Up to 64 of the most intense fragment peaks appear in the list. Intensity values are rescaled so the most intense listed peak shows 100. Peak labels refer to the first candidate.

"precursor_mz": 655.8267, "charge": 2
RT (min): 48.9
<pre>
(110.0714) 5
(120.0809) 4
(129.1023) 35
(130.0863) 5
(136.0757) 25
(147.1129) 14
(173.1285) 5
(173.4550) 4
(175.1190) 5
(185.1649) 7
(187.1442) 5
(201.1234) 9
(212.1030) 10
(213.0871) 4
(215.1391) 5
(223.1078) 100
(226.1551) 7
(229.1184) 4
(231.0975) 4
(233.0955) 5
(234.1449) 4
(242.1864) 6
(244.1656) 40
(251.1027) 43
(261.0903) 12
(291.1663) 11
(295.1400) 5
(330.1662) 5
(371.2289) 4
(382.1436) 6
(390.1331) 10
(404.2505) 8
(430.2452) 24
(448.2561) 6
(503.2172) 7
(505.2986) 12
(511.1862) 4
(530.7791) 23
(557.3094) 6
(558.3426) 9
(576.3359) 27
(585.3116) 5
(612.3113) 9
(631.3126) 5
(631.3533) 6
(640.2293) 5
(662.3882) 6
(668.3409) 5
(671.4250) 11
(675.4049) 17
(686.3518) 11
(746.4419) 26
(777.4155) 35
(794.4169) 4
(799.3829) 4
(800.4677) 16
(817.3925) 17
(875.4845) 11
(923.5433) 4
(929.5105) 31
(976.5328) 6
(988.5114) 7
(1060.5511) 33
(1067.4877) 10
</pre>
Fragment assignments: y(1) +K = 147.11 | y(2) +P = 244.17 | y(3) +W = 430.25 | y(4) +K = 558.34 | y(5) +L = 671.43 | y(6) +E = 800.47 | y(7) +E = 929.51 | y(8) +M = 1060.55 | y(8)(2+) = 530.78 | y(9)(2+) +Y = 612.31 | b(2) +SY = 251.10 | b(3) +M = 382.14 | b(4) +E = 511.19 | b(5) +E = 640.23 | b(8) +LKW = 1067.49 | y(1)-H2O = 129.10 | y(1)-NH3 = 130.09 | y(2)-H2O = 226.16 | b(2)-H2O = 233.10 | a(2) = 223.11 | internal LK = 242.19 | internal ME = 261.09 | internal ELK = 371.23 | internal MEE = 390.13 | internal MEEL = 503.22 | internal ELKW = 557.31 | imm. Y = 136.08
Putative peptide: SYMEELKWPK, confident
Modified residues: none
Monoisotopic mass: 1309.6377 Da
Error: +0.9 ppm
Matched intensity: 61%
Backbone bonds with an ion: 9 of 9
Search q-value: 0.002
Source protein: Metalloprotease (SMUL_2227, A0AA86E027)
Protein positions: 18-27
Observed mass: 1309.639 Da
Specificity: one end was not made by the enzyme
Order not shown by the fragments: none

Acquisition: Species listed for the study: Sulfurospirillum multivorans and Sulfurospirillum cavolei NBRC 109482. The sample: material: cells; extract: crude extract, short SDS gel cleanup. Protease used: trypsin. Instrument = Orbitrap Fusion; fragmentation = HCD.